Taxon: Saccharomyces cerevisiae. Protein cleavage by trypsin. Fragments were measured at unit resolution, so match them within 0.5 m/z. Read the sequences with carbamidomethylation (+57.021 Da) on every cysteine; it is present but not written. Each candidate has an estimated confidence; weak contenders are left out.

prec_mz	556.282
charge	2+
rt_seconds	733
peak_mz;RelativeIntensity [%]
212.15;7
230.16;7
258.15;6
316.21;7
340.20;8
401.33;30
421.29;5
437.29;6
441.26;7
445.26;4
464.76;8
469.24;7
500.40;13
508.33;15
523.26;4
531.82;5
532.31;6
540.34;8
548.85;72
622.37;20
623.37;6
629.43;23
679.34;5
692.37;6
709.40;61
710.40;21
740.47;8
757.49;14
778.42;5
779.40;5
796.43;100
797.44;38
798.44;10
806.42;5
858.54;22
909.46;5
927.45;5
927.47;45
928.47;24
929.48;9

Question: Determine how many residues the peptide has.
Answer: The peptide has 10 residues.

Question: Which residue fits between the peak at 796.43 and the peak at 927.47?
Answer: Spacing 131.04 -> methionine (M), residue mass 131.04.

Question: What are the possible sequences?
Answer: ALMSSNAYVR
Est. probability: 0.99

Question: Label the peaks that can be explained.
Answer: 316.21 = b3, 437.29 = y3, 508.33 = y4, 622.37 = y5, 623.37 = y5+i, 692.37 = y6-NH3, 709.40 = y6, 710.40 = y6+i, 778.42 = y7-H2O, 779.40 = y7-NH3, 796.43 = y7, 797.44 = y7+i, 927.47 = y8, 928.47 = y8+i

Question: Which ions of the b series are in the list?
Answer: b3.

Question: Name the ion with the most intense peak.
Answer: Peak m/z 796.43 -> y7: the last 7 residues (SSNAYVR), charge 1+.